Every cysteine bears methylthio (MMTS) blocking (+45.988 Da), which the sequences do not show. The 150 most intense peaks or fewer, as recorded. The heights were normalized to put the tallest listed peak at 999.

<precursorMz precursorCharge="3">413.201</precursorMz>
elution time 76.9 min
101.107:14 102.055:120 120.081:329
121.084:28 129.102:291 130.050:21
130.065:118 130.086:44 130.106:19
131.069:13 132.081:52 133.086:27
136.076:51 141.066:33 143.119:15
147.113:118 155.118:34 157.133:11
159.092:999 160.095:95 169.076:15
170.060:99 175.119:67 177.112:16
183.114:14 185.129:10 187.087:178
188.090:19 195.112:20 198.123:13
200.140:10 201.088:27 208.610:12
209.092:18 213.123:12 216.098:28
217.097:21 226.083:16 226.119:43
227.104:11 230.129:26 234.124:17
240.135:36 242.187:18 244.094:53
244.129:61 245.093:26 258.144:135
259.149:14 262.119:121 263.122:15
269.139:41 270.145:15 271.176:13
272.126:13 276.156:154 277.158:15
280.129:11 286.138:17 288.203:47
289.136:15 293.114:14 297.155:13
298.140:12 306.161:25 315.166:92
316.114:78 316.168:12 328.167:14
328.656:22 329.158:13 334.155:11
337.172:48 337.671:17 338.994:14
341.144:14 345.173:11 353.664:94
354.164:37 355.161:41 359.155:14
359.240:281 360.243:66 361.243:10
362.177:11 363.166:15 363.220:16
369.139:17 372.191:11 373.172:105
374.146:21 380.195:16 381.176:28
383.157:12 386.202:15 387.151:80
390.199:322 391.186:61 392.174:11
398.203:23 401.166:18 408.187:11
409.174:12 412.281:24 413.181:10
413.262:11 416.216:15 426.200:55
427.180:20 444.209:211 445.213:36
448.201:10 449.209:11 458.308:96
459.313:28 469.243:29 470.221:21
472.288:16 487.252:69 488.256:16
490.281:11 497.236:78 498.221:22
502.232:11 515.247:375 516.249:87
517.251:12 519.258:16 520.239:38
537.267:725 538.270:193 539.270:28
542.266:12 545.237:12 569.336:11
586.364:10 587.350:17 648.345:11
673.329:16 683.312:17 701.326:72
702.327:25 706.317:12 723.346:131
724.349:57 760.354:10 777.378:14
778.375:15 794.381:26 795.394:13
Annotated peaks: 101.107: a1, 102.055: imm. E, 120.081: imm. F, 121.084: imm. F 13C, 129.102: y1-H2O, 130.086: y1-NH3, 147.113: y1, 159.092: imm. W, 160.095: imm. W 13C, 201.088: int. AE, 216.098: int. NE-CO, 226.083: int. NE-H2O, 226.119: b2-H2O, 227.104: b2-NH3, 234.124: int. FN-CO, 244.094: int. NE, 244.129: b2, 258.144: y2-H2O, 259.149: y2-H2O 13C, 262.119: int. FN, 263.122: int. FN 13C, 269.139: y4++, 272.126: int. AEA, 276.156: y2, 277.158: y2 13C, 297.155: b3-H2O, 298.140: b3-NH3, 306.161: int. WF-CO, 315.166: b3, 316.114: int. DAE, 316.168: b3 13C, 334.155: int. WF, 353.664: y5-NH3++, 354.164: y5-NH3++ 13C, 362.177: y5++, 372.191: y3-H2O, 373.172: y3-NH3, 387.151: int. DAEA, 390.199: y3, 416.216: a4, 426.200: b4-H2O, 427.180: b4-NH3, 444.209: b4, 445.213: b4 13C, 448.201: int. WFN, 487.252: a5, 488.256: a5 13C, 497.236: b5-H2O, 498.221: b5-NH3, 515.247: b5, 516.249: b5 13C, 517.251: b5 13C2, 519.258: y4-H2O, 520.239: y4-NH3, 537.267: y4, 538.270: y4 13C, 539.270: y4 13C2, 673.329: a6, 683.312: b6-H2O, 701.326: b6, 702.327: b6 13C, 706.317: y5-NH3, 723.346: y5, 724.349: y5 13C, 794.381: y6
Assignment: KDAEAWFNEK
Confidence in the match: high
Modifications: none; Formula: C56H80N14O18; Theoretical neutral mass: 1236.5775 Da; Protein's organism: Homo sapiens; Observed mass: 1236.581 Da; Order taken from the database: K1-D2

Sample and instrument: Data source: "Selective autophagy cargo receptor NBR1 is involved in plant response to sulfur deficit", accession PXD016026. The sample was taken from Arabidopsis thaliana. Conditions of this sample: treatment: sulfur sufficient. Digested with trypsin. Fragment spectra were generated by HCD and measured on LTQ Orbitrap Velos.